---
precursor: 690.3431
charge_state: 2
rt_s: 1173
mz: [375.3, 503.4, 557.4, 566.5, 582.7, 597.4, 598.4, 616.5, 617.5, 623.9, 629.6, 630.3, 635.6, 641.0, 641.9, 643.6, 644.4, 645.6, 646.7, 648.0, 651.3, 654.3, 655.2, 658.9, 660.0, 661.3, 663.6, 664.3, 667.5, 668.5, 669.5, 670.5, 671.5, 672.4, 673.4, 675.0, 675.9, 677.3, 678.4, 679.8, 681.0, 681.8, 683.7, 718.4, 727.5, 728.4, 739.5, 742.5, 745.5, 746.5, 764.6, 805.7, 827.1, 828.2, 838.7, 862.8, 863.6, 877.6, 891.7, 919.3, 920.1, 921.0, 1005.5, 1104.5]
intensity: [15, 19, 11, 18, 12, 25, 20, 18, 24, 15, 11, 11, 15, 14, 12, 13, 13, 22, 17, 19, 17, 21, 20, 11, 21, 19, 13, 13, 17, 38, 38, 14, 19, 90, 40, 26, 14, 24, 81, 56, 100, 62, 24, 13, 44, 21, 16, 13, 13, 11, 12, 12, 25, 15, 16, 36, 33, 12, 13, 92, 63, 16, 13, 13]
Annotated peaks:
y(3) +VTR: 375.3
y(4) +Q: 503.4
y(5) +L: 616.5
y(6) +E: 745.5
y(9)(2+) +QEE: 566.5
b(7): 877.6
b(8) +Q: 1005.5
b(9) +V: 1104.5
prec-H2O(2+): 681.0
Peptide matches:
#1 FTQEEELQVTR	confident, 99%
Molecular formula: C59H94N16O22
Theoretical neutral mass: 1378.6729 Da
Precursor mass error: -0.9 ppm
Bond coverage: 6 of 10
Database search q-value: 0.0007
Protein match: Proline dehydrogenase (PRODH, H9H021)
Residues: 297-307
Observed mass: 1378.672 Da

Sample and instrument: Sample organism: Equus caballus. Digest: trypsin. The experiment used Orbitrap Fusion as its mass spectrometer. The fragment scans are low resolution (about ±0.5 m/z).